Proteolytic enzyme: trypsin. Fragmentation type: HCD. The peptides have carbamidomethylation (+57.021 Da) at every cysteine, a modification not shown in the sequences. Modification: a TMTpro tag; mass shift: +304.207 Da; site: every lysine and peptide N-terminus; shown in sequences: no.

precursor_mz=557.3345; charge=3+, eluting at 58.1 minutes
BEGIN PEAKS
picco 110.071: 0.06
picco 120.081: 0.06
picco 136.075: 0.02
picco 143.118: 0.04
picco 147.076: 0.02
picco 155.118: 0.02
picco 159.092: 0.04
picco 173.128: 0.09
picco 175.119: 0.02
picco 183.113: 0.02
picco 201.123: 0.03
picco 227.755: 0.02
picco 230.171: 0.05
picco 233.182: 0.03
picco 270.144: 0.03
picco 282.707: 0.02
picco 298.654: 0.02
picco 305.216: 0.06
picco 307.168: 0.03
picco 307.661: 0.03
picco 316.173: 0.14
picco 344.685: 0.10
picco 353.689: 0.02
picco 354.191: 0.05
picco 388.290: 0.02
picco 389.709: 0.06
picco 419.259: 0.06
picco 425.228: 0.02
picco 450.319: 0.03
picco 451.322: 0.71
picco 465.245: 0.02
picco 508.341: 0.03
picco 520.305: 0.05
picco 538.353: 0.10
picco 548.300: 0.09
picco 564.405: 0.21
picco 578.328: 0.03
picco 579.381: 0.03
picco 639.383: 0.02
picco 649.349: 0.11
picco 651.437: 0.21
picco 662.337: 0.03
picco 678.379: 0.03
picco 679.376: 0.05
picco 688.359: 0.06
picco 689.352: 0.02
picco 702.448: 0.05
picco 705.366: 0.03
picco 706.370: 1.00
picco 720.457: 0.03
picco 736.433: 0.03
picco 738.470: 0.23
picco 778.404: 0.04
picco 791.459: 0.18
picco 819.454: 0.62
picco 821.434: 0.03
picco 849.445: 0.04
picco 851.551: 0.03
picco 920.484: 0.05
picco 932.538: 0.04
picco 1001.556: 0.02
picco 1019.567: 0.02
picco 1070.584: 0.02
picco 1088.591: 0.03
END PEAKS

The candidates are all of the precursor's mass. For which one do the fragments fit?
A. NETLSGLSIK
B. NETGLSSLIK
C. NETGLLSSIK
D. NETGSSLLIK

It's C: NETGLLSSIK.

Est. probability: 0.90
Assigned peaks: 173.128 -> int. LS-CO, 183.113 -> int. LS-H2O, 201.123 -> int. LS, 282.707 -> y2++, 305.216 -> tag ion, 419.259 -> b1, 451.322 -> y1, 520.305 -> a2, 548.300 -> b2, 564.405 -> y2, 649.349 -> b3, 651.437 -> y3, 678.379 -> a4, 688.359 -> b4-H2O, 706.370 -> b4, 720.457 -> y4-H2O, 738.470 -> y4, 791.459 -> a5, 819.454 -> b5, 851.551 -> y5, 932.538 -> b6, 1001.556 -> b7-H2O, 1019.567 -> b7, 1088.591 -> b8-H2O